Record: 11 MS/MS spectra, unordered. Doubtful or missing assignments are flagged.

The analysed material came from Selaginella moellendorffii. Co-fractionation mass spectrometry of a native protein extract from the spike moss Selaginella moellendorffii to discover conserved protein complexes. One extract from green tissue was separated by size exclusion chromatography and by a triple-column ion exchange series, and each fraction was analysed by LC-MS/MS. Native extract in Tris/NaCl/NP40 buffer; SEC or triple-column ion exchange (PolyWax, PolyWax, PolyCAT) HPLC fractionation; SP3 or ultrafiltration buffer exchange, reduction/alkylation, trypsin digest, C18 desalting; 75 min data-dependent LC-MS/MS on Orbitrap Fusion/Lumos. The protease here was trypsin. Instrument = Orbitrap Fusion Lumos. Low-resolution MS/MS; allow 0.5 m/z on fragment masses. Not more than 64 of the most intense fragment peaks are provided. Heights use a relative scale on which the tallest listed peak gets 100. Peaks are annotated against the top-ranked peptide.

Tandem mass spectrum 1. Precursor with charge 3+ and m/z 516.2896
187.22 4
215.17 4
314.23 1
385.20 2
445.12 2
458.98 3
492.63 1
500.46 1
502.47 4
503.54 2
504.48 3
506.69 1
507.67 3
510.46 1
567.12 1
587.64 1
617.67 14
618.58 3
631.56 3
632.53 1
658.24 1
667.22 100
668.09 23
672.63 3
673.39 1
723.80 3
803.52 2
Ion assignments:
- 187.22: a2
- 215.17: b2
- 617.67: y12^2
- 667.22: y13^2
- 723.80: y14^2
Call: TLVTEMLEGAGLGKK (very likely)
Calculated monoisotopic mass: 1545.8436 Da; Explained intensity: 66%; Bonds covered: 3 of 14; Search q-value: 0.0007

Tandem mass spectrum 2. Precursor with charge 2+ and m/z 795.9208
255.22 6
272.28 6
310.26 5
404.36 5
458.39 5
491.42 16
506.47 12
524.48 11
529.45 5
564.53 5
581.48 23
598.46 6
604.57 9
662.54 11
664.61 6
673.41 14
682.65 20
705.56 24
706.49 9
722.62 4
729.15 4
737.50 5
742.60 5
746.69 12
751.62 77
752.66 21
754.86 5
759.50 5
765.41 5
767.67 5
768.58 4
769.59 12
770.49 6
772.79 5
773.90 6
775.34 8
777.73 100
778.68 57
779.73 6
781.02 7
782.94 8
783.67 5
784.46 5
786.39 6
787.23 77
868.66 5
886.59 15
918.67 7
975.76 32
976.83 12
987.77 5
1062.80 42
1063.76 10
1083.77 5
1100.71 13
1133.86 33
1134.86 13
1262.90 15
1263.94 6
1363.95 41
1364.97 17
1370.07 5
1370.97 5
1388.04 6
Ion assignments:
- 404.36: y4
- 458.39: b4
- 491.42: y5
- 529.45: b5
- 598.46: b6-H2O
- 604.57: y6
- 673.41: b7
- 682.65: y14^2
- 705.56: y7
- 706.49: y7 13C
- 746.69: y15^2
- 759.50: a8
- 769.59: b8-H2O
- 787.23: precursor-H2O^2
- 868.66: b9-H2O
- 886.59: b9
- 918.67: y9
- 975.76: y10
- 976.83: y10 13C
- 987.77: b10
- 1062.80: y11
- 1063.76: y11 13C
- 1083.77: b11-NH3
- 1100.71: b11
- 1133.86: y12
- 1134.86: y12 13C
- 1262.90: y13
- 1263.94: y13 13C
- 1363.95: y14
- 1364.97: y14 13C
- 1388.04: b14
Call: VQTEASGNVTLSTVGK (near certain)
Calculated monoisotopic mass: 1589.8261 Da; Explained intensity: 52%; Bonds covered: 12 of 15; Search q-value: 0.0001; From protein: Nicotinate-nucleotide pyrophosphorylase [carboxylating] (SELMODRAFT_229197, D8S6B4); Residues: 266-281

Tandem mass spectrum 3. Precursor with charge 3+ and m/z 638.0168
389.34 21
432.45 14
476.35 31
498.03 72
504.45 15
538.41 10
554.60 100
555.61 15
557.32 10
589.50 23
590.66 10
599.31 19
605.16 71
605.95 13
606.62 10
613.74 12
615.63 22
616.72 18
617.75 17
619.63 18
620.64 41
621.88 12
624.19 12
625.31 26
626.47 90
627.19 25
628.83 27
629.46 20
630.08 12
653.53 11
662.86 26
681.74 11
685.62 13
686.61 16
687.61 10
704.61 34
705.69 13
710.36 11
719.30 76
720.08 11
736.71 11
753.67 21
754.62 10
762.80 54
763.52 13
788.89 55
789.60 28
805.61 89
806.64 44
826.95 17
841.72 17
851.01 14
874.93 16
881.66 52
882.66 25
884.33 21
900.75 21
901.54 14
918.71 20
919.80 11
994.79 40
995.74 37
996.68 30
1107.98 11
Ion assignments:
- 389.34: y4
- 476.35: y5
- 498.03: b9^2
- 554.60: b10^2
- 589.50: y6
- 590.66: y6 13C
- 605.16: b11^2
- 662.86: b12^2
- 704.61: y7
- 705.69: y7 13C
- 719.30: b13^2
- 753.67: b7
- 754.62: b7 13C
- 762.80: b14^2
- 805.61: y8
- 806.64: y8 13C
- 881.66: b8
- 882.66: b8 13C
- 918.71: y9
- 919.80: y9 13C
- 994.79: b9
- 1107.98: b10
Call: VPVEQVTQLLTDLSAGNK (very likely)
Calculated monoisotopic mass: 1911.0313 Da; Explained intensity: 51%; Bonds covered: 8 of 17; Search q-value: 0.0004; From protein: glycine--tRNA ligase (SELMODRAFT_268427, D8SD08); Residues: 634-651

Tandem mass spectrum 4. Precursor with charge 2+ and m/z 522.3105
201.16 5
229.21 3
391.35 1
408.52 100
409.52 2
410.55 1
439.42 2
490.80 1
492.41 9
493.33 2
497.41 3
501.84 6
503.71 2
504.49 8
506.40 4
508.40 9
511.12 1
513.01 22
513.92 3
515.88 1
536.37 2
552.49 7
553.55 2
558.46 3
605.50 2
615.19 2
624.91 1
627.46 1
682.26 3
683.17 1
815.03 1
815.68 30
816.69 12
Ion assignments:
- 201.16: a2
- 229.21: b2
- 391.35: y3
- 408.52: y7^2
- 439.42: b4
- 492.41: y4
- 493.33: y4 13C
- 552.49: b5
- 553.55: b5 13C
- 815.68: y7
- 816.69: y7 13C
Call: DIPLLTPFK (very likely)
Calculated monoisotopic mass: 1042.6063 Da; Explained intensity: 68%; Bonds covered: 4 of 8; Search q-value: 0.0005

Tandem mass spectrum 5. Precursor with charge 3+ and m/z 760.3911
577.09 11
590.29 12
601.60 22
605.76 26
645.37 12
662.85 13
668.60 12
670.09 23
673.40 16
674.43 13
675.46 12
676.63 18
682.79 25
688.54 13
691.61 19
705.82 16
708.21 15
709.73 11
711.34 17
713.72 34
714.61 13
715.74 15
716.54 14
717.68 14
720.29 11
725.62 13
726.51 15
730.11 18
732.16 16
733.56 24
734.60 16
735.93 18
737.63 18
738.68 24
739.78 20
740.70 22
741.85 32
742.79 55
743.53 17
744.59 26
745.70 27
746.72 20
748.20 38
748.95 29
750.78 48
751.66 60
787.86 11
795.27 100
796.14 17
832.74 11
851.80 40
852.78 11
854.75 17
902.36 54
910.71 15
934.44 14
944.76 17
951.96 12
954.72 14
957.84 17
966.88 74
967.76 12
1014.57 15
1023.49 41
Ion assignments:
- 577.09: y11^2
- 670.09: y13^2
- 713.72: y14^2
- 795.27: y15^2
- 851.80: y16^2
- 902.36: y17^2
- 966.88: y18^2
- 1023.49: y19^2
Call: AYLETLYSEGPGNAKPDNVLK (very likely)
Calculated monoisotopic mass: 2278.1481 Da; Explained intensity: 26%; Bonds covered: 8 of 20; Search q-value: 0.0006; From protein: Phosphoribulokinase/uridine kinase domain-containing protein (SELMODRAFT_120297, D8SMB5); Residues: 308-328

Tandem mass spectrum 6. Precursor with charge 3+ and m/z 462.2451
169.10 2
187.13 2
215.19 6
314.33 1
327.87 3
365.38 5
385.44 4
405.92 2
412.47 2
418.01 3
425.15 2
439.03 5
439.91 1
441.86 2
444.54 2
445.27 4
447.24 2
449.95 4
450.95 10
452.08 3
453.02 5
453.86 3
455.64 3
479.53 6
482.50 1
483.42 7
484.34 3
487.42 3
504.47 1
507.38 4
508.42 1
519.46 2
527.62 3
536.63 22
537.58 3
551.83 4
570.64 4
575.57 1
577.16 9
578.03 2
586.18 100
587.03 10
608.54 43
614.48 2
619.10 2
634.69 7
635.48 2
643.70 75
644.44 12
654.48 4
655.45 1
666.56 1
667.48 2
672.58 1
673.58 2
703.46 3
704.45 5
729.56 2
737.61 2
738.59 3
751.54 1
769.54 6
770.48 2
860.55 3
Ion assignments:
- 215.19: b2
- 405.92: b8^2
- 450.95: y8^2
- 536.63: y10^2
- 577.16: y11-H2O^2 or y11-NH3^2
- 586.18: y11^2
- 643.70: y12^2
Call: VDVNGSHTAPLFK (near certain)
Calculated monoisotopic mass: 1383.7147 Da; Explained intensity: 50%; Bonds covered: 5 of 12; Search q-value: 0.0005; From protein: Glutathione peroxidase (SELMODRAFT_140057, D8QNI9); Residues: 101-113

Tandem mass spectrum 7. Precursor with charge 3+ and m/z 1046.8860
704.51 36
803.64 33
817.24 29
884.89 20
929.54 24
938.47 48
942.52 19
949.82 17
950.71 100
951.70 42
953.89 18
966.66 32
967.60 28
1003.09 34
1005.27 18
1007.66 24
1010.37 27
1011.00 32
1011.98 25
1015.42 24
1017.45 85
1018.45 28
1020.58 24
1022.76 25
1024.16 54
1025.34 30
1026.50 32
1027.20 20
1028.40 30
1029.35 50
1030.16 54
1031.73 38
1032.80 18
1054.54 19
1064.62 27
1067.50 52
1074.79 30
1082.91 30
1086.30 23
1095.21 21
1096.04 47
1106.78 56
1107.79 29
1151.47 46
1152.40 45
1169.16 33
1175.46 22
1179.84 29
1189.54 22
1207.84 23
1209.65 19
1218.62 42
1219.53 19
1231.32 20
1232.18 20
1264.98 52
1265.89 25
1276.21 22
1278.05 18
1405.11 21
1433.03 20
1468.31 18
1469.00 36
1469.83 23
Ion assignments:
- 704.51: y7
- 803.64: y8
- 817.24: b15^2
- 938.47: b17^2
- 950.71: y9
- 951.70: y9 13C
- 966.66: b18^2
- 1017.45: b19^2
- 1086.30: b21-H2O^2
- 1095.21: b21^2
- 1106.78: y11
- 1107.79: y11 13C
- 1207.84: y12
- 1218.62: b23^2
- 1264.98: y13
- 1265.89: y13 13C
- 1433.03: b27^2
Call: DPLKLPWGELGVDLVIEGTGVFVDQEGAGK (very likely)
Calculated monoisotopic mass: 3137.6285 Da; Explained intensity: 34%; Bonds covered: 8 of 29; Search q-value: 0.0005

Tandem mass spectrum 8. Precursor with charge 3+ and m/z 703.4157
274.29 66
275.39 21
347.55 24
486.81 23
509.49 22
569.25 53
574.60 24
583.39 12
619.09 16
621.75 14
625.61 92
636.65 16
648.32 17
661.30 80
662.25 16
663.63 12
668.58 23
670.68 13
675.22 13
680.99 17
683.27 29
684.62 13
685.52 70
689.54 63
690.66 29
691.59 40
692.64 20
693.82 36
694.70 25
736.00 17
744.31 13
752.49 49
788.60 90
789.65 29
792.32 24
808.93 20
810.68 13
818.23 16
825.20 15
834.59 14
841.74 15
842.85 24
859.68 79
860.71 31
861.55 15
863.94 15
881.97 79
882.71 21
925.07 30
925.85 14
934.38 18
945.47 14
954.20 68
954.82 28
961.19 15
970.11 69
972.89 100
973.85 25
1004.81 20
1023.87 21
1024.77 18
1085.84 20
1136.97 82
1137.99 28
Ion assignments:
- 347.55: y3
- 509.49: b6-NH3
- 569.25: b12^2
- 574.60: y5
- 625.61: b13^2
- 661.30: b14^2
- 689.54: y6
- 690.66: y6 13C
- 752.49: b8
- 788.60: y7
- 789.65: y7 13C
- 792.32: y15^2
- 825.20: b17^2
- 859.68: y8
- 860.71: y8 13C
- 881.97: b18^2
- 934.38: y18^2
- 972.89: y9 or b20-H2O^2
- 1023.87: b11
- 1085.84: y10
- 1136.97: b12
- 1137.99: b12 13C
Call: GIAGNILLGDVILAVDNLSIK (near certain)
Calculated monoisotopic mass: 2107.2253 Da; Explained intensity: 51%; Bonds covered: 11 of 20; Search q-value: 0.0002

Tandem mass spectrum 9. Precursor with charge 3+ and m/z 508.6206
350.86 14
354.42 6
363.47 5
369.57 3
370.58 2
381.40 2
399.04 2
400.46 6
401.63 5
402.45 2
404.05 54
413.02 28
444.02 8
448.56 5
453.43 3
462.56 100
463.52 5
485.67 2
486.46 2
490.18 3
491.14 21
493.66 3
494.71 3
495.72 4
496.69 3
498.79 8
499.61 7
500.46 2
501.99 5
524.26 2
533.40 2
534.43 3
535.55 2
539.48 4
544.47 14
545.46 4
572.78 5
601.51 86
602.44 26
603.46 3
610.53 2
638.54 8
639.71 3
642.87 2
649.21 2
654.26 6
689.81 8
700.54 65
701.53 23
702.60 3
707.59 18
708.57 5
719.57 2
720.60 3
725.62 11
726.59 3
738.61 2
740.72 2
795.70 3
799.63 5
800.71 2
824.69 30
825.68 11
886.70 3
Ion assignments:
- 350.86: y6^2
- 381.40: y3
- 400.46: y7^2
- 404.05: b8-H2O^2
- 413.02: b8^2
- 462.56: b9^2
- 491.14: b10^2
- 539.48: b5
- 544.47: y4
- 545.46: y4 13C
- 601.51: y5
- 602.44: y5 13C
- 638.54: b6
- 639.71: b6 13C
- 700.54: y6
- 701.53: y6 13C
- 707.59: b7-H2O
- 725.62: b7
- 726.59: b7 13C
- 799.63: y7
- 800.71: y7 13C
- 824.69: b8
- 825.68: b8 13C
- 886.70: y8
Call: KVPVDVSVVGYYAK (near certain)
Calculated monoisotopic mass: 1522.8395 Da; Explained intensity: 79%; Bonds covered: 7 of 13; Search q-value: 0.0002

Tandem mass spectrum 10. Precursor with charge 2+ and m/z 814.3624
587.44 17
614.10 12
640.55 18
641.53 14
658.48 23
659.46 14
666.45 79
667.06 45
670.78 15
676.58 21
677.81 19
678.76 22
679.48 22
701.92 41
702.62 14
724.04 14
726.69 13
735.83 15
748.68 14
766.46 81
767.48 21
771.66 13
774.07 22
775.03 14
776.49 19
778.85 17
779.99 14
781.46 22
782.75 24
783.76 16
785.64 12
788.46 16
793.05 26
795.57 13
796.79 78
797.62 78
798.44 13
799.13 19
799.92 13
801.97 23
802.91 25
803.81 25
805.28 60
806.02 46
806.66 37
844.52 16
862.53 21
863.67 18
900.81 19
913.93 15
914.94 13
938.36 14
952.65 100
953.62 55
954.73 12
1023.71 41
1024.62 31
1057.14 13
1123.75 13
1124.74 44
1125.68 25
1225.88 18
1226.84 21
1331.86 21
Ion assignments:
- 587.44: b6-H2O
- 658.48: b7-H2O
- 676.58: b7
- 735.83: y12^2
- 766.46: y6
- 767.48: y6 13C
- 805.28: precursor-H2O^2
- 844.52: b8-H2O
- 862.53: b8
- 952.65: y7
- 953.62: y7 13C
- 1023.71: y8
- 1024.62: y8 13C
- 1123.75: b10
- 1124.74: y9
- 1125.68: y9 13C
- 1225.88: y10
Call: SAIMTTAWNM[Oxidation]DNTR (near certain)
Calculated monoisotopic mass: 1626.7130 Da; Explained intensity: 36%; Bonds covered: 7 of 13; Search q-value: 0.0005

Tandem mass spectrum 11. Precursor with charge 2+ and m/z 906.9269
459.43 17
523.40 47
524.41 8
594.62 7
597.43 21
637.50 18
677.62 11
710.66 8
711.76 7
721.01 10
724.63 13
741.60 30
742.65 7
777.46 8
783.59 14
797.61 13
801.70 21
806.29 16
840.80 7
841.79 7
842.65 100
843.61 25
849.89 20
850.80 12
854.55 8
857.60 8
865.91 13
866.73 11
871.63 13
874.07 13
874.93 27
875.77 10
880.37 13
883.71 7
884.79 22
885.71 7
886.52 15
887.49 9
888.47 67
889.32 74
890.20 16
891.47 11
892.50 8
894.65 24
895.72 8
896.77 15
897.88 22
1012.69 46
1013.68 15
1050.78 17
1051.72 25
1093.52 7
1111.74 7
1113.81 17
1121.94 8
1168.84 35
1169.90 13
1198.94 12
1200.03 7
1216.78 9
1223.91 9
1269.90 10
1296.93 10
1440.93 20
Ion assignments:
- 597.43: y5
- 710.66: y6
- 721.01: y14^2
- 777.46: y15^2
- 783.59: b9-H2O
- 797.61: y7
- 801.70: b9
- 806.29: y16^2
- 840.80: y17-H2O^2
- 849.89: y17^2
- 894.65: y8-NH3
- 895.72: y8-NH3 13C
- 1012.69: y9
- 1013.68: y9 13C
- 1111.74: y10
- 1168.84: y11
- 1169.90: y11 13C
- 1216.78: b13
- 1269.90: b14-H2O
- 1296.93: y12
- 1440.93: y14
Call: DSGIGSQGVTNSIAM[Oxidation]MTK (toss-up); DSGIGSQGVTNSIAMM[Oxidation]TK (toss-up)
The fragments leave the site open.
From protein: NADP-dependent glyceraldehyde-3-phosphate dehydrogenase (SELMODRAFT_270375, D8QWI7); Residues: 464-481